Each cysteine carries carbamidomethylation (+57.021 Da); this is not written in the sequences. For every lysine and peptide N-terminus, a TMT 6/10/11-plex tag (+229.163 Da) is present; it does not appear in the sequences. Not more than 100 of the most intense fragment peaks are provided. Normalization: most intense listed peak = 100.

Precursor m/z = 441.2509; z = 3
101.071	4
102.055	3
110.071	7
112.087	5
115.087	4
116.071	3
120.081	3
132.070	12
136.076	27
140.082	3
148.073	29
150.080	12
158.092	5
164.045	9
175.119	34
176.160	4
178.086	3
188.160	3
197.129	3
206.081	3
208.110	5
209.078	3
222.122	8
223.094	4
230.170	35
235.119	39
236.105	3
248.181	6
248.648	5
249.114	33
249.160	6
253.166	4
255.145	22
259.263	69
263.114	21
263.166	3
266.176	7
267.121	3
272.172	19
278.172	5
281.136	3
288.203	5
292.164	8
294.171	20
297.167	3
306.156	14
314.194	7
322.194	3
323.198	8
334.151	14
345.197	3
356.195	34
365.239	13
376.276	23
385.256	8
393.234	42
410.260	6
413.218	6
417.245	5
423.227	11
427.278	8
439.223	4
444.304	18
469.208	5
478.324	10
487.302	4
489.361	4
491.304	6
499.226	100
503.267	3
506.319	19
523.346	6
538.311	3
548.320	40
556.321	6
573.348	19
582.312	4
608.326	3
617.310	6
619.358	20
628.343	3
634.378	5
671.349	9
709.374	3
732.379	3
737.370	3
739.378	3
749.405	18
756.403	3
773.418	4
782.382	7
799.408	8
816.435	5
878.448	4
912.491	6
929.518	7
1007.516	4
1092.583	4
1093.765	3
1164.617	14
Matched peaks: Q immonium = 101.071; E immonium = 102.055; R-NH3 immonium = 112.087; Y immonium = 136.076; y1-NH3 = 158.092; y1 = 175.119; cleaved tag = 230.170; y4-H2O²⁺ = 278.172; y2-NH3 = 314.194; a1 = 365.239; b1 = 393.234; y3-NH3 = 427.278; y3 = 444.304; a2 = 478.324; b2 = 506.319; y4-NH3 = 556.321; y4 = 573.348; b3 = 634.378; y5-NH3 = 671.349; b4-NH3 = 732.379; b4 = 749.405; y6-NH3 = 799.408; y6 = 816.435; b5 = 878.448; y7-NH3 = 912.491; y7 = 929.518
Sequence: YIQDELRR (very strong)
Mods: only the fixed ones; Formula: C55[13C]4H97N16[15N]O17; Monoisotopic mass: 1320.7353 Da; Share of listed intensity explained: 29%; Bond coverage: 6 of 7; Taxon: Bacillus subtilis

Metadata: Sample organism: Bacillus subtilis PY79. Recorded for this sample: strain: PY79; material: mature spores; extract: high pH reversed-phase peptide fraction; fraction: 2. Enzyme used for proteolysis: trypsin. Analysis was carried out on Orbitrap Fusion.